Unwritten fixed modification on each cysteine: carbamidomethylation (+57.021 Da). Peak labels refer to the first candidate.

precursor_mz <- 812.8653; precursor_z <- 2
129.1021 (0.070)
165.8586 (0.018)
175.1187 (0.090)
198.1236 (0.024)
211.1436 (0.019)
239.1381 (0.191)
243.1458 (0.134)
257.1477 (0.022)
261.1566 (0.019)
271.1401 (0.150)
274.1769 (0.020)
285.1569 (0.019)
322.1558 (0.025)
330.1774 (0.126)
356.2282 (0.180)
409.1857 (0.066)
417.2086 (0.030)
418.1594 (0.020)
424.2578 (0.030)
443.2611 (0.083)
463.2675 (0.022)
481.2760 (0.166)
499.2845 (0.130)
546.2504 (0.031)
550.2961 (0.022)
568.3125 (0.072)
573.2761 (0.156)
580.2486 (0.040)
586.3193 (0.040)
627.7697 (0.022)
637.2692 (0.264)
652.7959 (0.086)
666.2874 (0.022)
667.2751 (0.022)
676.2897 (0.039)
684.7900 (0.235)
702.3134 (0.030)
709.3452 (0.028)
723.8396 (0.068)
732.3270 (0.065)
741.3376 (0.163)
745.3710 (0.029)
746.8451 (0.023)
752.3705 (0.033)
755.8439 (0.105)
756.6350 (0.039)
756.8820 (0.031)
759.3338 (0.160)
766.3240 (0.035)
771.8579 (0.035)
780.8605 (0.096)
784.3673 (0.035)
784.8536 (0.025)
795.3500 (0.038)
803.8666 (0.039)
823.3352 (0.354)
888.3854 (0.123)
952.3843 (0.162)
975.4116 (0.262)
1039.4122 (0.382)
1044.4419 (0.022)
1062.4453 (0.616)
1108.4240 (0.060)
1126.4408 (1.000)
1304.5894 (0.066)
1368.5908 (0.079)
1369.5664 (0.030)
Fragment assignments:
y(11)	1126.4408
y(11)-CH4SO	1062.4453
y(10)	1039.4122
y(8)	823.3352
y(6)	637.2692
y(10)-CH4SO	975.4116
y(12) 2+	684.7900
b(2)-H2O	239.1381
LK(gg) internal	356.2282
b(3)-H2O	481.2760
y(13) 2+	741.3376
y(9)	952.3843
y(8)-CH4SO	759.3338
y(6)-CH4SO	573.2761
b(3)	499.2845
K(gg)S internal	330.1774
y(9)-CH4SO	888.3854
parent-CH4SO 2+	780.8605
y(1)	175.1187
y(12)-CH4SO 2+	652.7959
LK(gg)S internal	443.2611
y(12)	1368.5908
b(4)-H2O	568.3125
y(12)-CH4SO	1304.5894
y(3)	409.1857
y(13)-H2O 2+	732.3270
y(11)-H2O	1108.4240
b(4)	586.3193
y(5)	580.2486
y(12)-NH3 2+	676.2897
parent-H2O 2+	803.8666
y(7)	766.3240
K(gg)SSE internal	546.2504
y(7)-CH4SO	702.3134
K(gg)SS internal	417.2086
y(2)	322.1558
b(2)	257.1477
Ranked matches: {"(ac)-TLK(gg)SSEGEGGNSM(ox)R": "confident"}
Formula: C62H105N21O28S | Precursor error: +0.1 ppm | Explained intensity: 83% | Bonds covered: 12 of 13 | Organism: Mus musculus | Measured neutral mass: 1623.716 Da | Order taken from the database: G10-N11

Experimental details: The sample was taken from Mus musculus. Recorded for this sample: material: macrophages; treatment: vehicle (PBS); extract: K-ε-GG ubiquitin remnant peptide enrichment. Protease: trypsin. How were the spectra acquired? On Q Exactive, using HCD.